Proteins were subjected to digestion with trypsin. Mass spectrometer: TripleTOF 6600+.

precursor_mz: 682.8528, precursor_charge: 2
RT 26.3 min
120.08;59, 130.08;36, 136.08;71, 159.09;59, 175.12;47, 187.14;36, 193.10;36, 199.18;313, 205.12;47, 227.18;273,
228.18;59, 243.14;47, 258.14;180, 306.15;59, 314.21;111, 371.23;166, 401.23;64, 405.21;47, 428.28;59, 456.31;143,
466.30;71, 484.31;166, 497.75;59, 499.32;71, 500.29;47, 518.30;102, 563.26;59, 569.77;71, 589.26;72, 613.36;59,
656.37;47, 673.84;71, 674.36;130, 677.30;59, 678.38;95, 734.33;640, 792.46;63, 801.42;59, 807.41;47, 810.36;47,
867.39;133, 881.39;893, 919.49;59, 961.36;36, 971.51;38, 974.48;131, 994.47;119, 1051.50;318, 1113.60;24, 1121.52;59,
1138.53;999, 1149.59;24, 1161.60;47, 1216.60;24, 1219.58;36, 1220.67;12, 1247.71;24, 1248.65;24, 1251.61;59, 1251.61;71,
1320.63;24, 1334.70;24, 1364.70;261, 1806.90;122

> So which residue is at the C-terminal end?
Arginine, symbol R.

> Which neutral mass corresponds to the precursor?
(m/z − 1.00728) × 2 = 1363.691 Da.

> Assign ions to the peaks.
175.12,y1
306.15,y2
563.26,y4
677.30,y5
734.33,y6
881.39,y7
994.47,y8
497.75,y8²⁺
1051.50,y9
1138.53,y10
569.77,y10²⁺
1251.61,y11
227.18,b2
314.21,b3
371.23,b4
484.31,b5
1121.52,y10-NH3
466.30,b5-H2O
613.36,b6-H2O
199.18,a2
456.31,a5
673.84,parent-H2O²⁺
1364.70,parent
258.14,int(LSG)
405.21,int(SGLF)
120.08,imm F

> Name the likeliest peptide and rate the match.
LLSGLFGNQEMR - near certain, 99%

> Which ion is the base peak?
The ion observed at m/z 1138.53 is y10. It represents the last 10 residues (SGLFGNQEMR), charge 1+.

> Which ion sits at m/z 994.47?
The signal at m/z 994.47 corresponds to y8, namely the last 8 residues (LFGNQEMR), charge 1+.